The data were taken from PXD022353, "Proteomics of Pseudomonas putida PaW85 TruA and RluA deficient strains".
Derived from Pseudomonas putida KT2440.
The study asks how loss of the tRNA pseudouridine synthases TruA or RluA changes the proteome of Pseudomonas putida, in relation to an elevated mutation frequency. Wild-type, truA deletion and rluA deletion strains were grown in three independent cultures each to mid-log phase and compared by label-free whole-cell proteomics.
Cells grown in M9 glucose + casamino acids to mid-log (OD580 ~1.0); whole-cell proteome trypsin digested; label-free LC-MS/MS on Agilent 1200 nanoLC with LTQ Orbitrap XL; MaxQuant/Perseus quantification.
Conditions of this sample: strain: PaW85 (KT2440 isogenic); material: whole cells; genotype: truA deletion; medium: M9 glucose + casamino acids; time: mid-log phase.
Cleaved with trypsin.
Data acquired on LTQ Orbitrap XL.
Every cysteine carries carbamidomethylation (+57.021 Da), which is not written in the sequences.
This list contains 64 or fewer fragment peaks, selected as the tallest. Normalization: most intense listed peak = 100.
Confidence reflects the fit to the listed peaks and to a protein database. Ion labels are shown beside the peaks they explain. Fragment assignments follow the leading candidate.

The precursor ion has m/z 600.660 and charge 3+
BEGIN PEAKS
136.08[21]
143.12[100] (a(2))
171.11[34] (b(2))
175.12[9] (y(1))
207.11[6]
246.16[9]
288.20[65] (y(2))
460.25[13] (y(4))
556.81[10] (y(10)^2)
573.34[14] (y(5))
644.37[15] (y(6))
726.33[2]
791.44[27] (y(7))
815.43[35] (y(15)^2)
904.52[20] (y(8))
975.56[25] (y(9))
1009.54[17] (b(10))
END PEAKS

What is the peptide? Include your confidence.
AVSTLDTHALFALGDLR
Probability: 0.99
Lower-ranked matches: none in contention

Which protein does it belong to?
Uncharacterized protein (PP_2223, Q88KR7), residues 22 to 38.

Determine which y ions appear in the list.
y1, y2, y4, y5, y6, y7, y8, y9, y10 and y15.

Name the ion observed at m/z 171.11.
m/z 171.11 = b(2); the first 2 residues (AV), charge 1+.

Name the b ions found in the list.
b2 and b10.